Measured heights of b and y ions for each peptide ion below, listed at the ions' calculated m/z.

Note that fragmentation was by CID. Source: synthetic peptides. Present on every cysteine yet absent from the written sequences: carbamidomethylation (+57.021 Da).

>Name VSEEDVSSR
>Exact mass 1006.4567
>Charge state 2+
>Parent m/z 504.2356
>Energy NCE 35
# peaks
peak 175.119 I=3 "y1"
peak 187.108 I=26 "b2"
peak 262.151 I=16 "y2"
peak 316.150 I=5 "b3"
peak 349.183 I=100 "y3"
peak 411.185 I=20 "y7 2+"
peak 445.193 I=25 "b4"
peak 448.251 I=29 "y4"
peak 454.701 I=37 "y8 2+"
peak 560.220 I=16 "b5"
peak 563.278 I=50 "y5"
peak 659.288 I=17 "b6"
peak 692.321 I=57 "y6"
peak 746.320 I=3 "b7"
peak 821.364 I=88 "y7"
peak 908.396 I=37 "y8"
END

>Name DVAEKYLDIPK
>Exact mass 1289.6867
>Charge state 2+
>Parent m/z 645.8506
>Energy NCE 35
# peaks
peak 215.103 I=8 "b2"
peak 244.166 I=52 "y2"
peak 286.140 I=9 "b3"
peak 353.674 I=16 "b6 2+"
peak 357.250 I=65 "y3"
peak 374.716 I=3 "y6 2+"
peak 410.216 I=1 "b7 2+"
peak 415.182 I=12 "b4"
peak 438.763 I=7 "y7 2+"
peak 467.729 I=3 "b8 2+"
peak 472.277 I=15 "y4"
peak 503.284 I=10 "y8 2+"
peak 524.271 I=5 "b9 2+"
peak 538.803 I=85 "y9 2+"
peak 543.277 I=14 "b5"
peak 572.798 I=9 "b10 2+"
peak 585.361 I=20 "y5"
peak 588.337 I=80 "y10 2+"
peak 706.341 I=18 "b6"
peak 748.424 I=60 "y6"
peak 819.425 I=24 "b7"
peak 876.519 I=46 "y7"
peak 934.452 I=100 "b8"
peak 1005.562 I=18 "y8"
peak 1047.536 I=62 "b9"
peak 1076.599 I=24 "y9"
peak 1144.589 I=5 "b10"
END

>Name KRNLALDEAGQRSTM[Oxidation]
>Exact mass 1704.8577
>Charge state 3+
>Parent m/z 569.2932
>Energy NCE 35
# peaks
peak 166.053 I=8 "y1"
peak 200.127 I=2 "b3 2+"
peak 267.101 I=4 "y2"
peak 285.203 I=2 "b2"
peak 292.187 I=3 "b5 2+"
peak 319.650 I=3 "y5 2+"
peak 348.161 I=8 "y6 2+"
peak 348.729 I=19 "b6 2+"
peak 354.133 I=4 "y3"
peak 383.679 I=15 "y7 2+"
peak 399.246 I=3 "b3"
peak 406.243 I=75 "b7 2+"
peak 448.201 I=14 "y8 2+"
peak 470.764 I=38 "b8 2+"
peak 505.714 I=6 "y9 2+"
peak 506.283 I=83 "b9 2+"
peak 510.234 I=22 "y4"
peak 512.330 I=9 "b4"
peak 534.793 I=12 "b10 2+"
peak 562.256 I=5 "y10 2+"
peak 583.367 I=13 "b5"
peak 598.823 I=14 "b11 2+"
peak 638.293 I=17 "y5"
peak 654.317 I=4 "y12 2+"
peak 676.873 I=35 "b12 2+"
peak 695.314 I=100 "y6"
peak 696.452 I=45 "b6"
peak 711.338 I=13 "y13 2+"
peak 720.389 I=12 "b13 2+"
peak 766.351 I=42 "y7"
peak 770.913 I=44 "b14 2+"
peak 789.389 I=15 "y14 2+"
peak 811.478 I=14 "b7"
peak 895.394 I=24 "y8"
peak 940.521 I=9 "b8"
peak 1010.421 I=12 "y9"
peak 1011.558 I=5 "b9"
peak 1068.580 I=1 "b10"
peak 1123.505 I=1 "y10"
END